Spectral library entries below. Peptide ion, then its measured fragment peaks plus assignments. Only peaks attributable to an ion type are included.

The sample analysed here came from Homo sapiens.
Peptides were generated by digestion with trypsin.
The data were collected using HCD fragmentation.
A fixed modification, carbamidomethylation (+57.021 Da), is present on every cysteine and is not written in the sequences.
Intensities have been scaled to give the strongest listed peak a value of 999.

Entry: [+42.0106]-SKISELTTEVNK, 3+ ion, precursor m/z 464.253
129.103:999 <y1-H2O>
130.051:51 <b1>
130.087:197 <y1-NH3>
147.114:221 <y1>
183.114:95 <internal IS-H2O>
185.093:188 <internal TT-H2O>
189.088:42 <internal SE-CO>
197.129:79 <internal LT-H2O>
199.073:49 <internal SE-H2O>
201.125:116 <internal IS>
203.104:186 <internal TT>
215.140:52 <internal LT>
217.083:134 <internal SE>
231.098:230 <internal TE>
240.135:433 <b2-H2O>
244.131:142 <y2-NH3>
258.146:104 <b2>
261.157:520 <y2>
312.158:153 <internal ISE-H2O>
330.167:216 <internal ISE>
332.147:44 <internal TTE>
353.220:277 <b3-H2O>
360.226:416 <y3>
371.231:110 <b3>
440.252:157 <b4-H2O>
471.259:200 <y4-H2O>
489.269:347 <y4>
569.296:260 <b5-H2O>
587.307:122 <b5>
590.318:599 <y5>
682.376:51 <b6-H2O>
691.366:394 <y6>
786.436:52 <y7-H2O>
Est. probability: 0.99

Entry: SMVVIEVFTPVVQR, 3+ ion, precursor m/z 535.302
120.081:353 <immonium F>
175.119:61 <y1>
191.085:268 <a2>
219.080:300 <b2>
296.196:43 <internal PVV>
299.687:345 <y5++>
318.148:179 <b3>
342.202:127 <internal VIE>
350.211:47 <y6++>
376.186:40 <internal EVF>
402.246:200 <y3>
417.216:86 <b4>
441.271:86 <internal VVIE>
501.315:130 <y4>
530.300:40 <b5>
598.367:999 <y5>
641.330:56 <b6-H2O>
659.343:140 <b6>
699.415:218 <y6>
758.412:43 <b7>
828.476:63 <y7-H2O>
846.482:165 <y7>
927.543:61 <y8-H2O>
945.555:64 <y8>
1056.585:44 <y9-H2O>
1074.595:54 <y9>
Est. probability: 0.99

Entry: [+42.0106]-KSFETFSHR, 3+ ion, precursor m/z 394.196
102.055:244 <immonium E>
110.071:84 <immonium H>
120.081:999 <immonium F>
143.118:83 <a1>
156.593:48 <y2++>
171.113:99 <b1>
175.119:198 <y1>
200.109:105 <y3++>
207.113:182 <internal SF-CO>
221.129:73 <internal TF-CO>
225.098:40 <internal SH>
235.109:86 <internal SF>
240.135:45 <b2-H2O>
249.123:62 <internal TF>
258.144:90 <b2>
273.642:109 <y4++>
277.120:33 <internal FE>
295.152:52 <y2-NH3>
312.178:260 <y2>
324.168:60 <y5++>
377.221:25 <a3>
381.202:38 <y3-H2O>
382.186:68 <y3-NH3>
387.206:62 <b3-H2O>
399.210:963 <y3>
405.214:213 <b3>
506.263:46 <a4>
517.228:115 <b4-NH3>
534.258:175 <b4>
546.278:472 <y4>
618.272:78 <b5-NH3>
629.320:36 <y5-H2O>
635.304:80 <b5>
647.327:322 <y5>
776.365:108 <y6>
Est. probability: 0.99